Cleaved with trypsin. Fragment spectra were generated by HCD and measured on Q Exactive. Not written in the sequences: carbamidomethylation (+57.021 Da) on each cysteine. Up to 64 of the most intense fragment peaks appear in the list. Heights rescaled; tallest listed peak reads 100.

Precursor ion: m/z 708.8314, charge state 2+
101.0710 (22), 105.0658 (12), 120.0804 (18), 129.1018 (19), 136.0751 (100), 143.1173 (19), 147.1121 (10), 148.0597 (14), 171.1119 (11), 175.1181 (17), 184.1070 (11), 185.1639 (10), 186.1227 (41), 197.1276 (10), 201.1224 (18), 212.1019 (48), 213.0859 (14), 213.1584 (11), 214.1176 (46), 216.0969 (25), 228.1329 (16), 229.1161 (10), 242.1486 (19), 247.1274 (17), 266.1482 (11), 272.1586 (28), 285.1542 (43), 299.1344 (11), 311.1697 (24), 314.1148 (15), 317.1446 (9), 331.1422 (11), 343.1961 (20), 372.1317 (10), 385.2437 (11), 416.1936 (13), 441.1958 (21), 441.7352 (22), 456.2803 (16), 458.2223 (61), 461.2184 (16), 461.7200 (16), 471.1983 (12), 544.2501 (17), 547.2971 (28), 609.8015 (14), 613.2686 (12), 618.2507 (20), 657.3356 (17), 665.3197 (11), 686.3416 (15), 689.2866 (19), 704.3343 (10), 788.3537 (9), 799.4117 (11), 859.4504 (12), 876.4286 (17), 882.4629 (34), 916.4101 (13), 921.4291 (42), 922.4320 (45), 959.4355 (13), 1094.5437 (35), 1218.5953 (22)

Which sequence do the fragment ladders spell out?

Precursor m/z 708.8314, charge 2+, neutral mass 1415.648 Da.

y series, reading in from the C-terminus, initial value water plus a proton (19.018):
y1 148.0597: +129.0419 = E
y2 247.1274: +99.0677 = V
y4 458.2223: +211.0949 = a gap that may be N + P (this step gives no order)
y5 618.2507: +160.0284 = C(+57.02)
y6 689.2866: +71.0359 = A
Whole peptide (MH+) minus the last y ion: 727.37 = unidentified residues

The b series is read from the N-terminus and starts from a proton (1.007):
b2 214.1176: +213.1103 = a gap that may be G + R, or N + V (this step gives no order)
b3 285.1542: +71.0366 = A
b4 416.1936: +131.0394 = M
b5 544.2501: +128.0565 = Q
b6 657.3356: +113.0855 = L/I
b8 799.4117: +142.0761 = perhaps A + A
b9 959.4355: +160.0238 = C(+57.02)

From b 657.3356, y 689.2866 and the neutral mass: 71.04 = A

So far the sequence reads [213.1103]AMQLAAC[211.0949]VE, with masses in place of the unread parts. Any L could be I.

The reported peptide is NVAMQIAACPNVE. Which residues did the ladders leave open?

213.1103 Da is NV, whose residues add up to 213.111.
211.0949 Da is PN, whose residues add up to 211.096.
The whole peptide comes to 1415.654 Da, against 1415.648 measured.

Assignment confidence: 0.99
Peak annotations: y4 at 458.2223 | b2 at 214.1176 | b3 at 285.1542 | a2 at 186.1227 | internal PNV at 311.1697 | immonium Q at 101.0710 | y4-NH3 at 441.1958 | y5 at 618.2507 | y6 at 689.2866 | b6 at 657.3356 | b5 at 544.2501 | y2 at 247.1274 | y1 at 148.0597 | b9 at 959.4355 | b4 at 416.1936 | internal CPNV at 471.1983 | internal AMQ at 331.1422 | b8 at 799.4117 | internal CPN at 372.1317 | y2-H2O at 229.1161